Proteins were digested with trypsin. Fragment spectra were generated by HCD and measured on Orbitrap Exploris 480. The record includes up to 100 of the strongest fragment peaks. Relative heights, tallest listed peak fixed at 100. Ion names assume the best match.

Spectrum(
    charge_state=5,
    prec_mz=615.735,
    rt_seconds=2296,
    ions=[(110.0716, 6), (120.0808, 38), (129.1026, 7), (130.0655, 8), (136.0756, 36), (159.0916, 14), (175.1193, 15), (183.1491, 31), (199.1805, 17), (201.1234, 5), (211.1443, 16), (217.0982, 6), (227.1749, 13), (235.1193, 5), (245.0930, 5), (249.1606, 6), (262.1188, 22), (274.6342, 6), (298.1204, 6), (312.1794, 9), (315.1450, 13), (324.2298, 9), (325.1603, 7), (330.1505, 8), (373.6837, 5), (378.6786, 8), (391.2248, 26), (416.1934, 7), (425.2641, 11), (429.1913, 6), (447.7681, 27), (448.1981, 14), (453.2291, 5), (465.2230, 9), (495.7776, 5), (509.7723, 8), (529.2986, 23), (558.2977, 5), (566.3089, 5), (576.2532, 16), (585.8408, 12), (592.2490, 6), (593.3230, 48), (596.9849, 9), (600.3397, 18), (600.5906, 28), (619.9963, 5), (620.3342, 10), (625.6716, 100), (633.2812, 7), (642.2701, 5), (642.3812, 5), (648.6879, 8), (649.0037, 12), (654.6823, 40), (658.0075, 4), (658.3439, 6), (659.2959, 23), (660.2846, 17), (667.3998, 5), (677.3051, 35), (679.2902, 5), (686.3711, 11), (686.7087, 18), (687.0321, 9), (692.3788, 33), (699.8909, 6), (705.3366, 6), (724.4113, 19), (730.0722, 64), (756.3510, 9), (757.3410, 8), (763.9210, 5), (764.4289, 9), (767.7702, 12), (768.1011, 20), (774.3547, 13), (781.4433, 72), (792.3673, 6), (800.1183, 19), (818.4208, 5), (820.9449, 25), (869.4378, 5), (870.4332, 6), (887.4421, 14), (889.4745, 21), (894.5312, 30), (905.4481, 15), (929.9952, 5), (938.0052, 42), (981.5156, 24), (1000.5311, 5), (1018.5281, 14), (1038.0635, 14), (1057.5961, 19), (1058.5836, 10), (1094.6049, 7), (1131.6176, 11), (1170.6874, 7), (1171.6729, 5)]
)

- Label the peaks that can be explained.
  y1 175.12; y2 312.18; y3 425.26; y5 667.40; y7 781.44; y7++ 391.22; y8 894.53; y8++ 447.77; y9 1057.60; y9++ 529.30; y10 1170.69; y10++ 585.84; y11++ 642.38; y12++ 699.89; y13++ 763.92; y14++ 820.94; y15++ 889.47; y15+++ 593.32; y16++ 938.01; y16+++ 625.67; y17++ 981.52; y17+++ 654.68; y18++ 1038.06; y18+++ 692.38; y19++ 1094.60; y19+++ 730.07; y20+++ 767.77; y21+++ 800.12; b2 262.12; b3 448.20; b4 576.25; b5 677.31; b6 774.35; b7 887.44; b8 1000.53; b2-NH3 245.09; b5-H2O 659.30; b5-NH3 660.28; b6-H2O 756.35; b6-NH3 757.34; b7-H2O 869.44; internal PI-CO 183.15; internal IL-CO 199.18; internal LS 201.12; internal PI 211.14; internal IL 227.17; internal PH 235.12; internal WQ 315.15; internal PIL 324.23; internal WQT 416.19; internal NWQ 429.19; internal PHNQD 592.25; internal PHNQDI 705.34; imm(H) 110.07; imm(F) 120.08; imm(Y) 136.08; imm(W) 159.09; y13++ iso1 764.43; y20+++ iso1 768.10; b7-H2O iso1 870.43

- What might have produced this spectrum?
  FNWQTPILLSPHNQDILYLGGNKLHR
Chance of being right: 0.99
Also possible: none in contention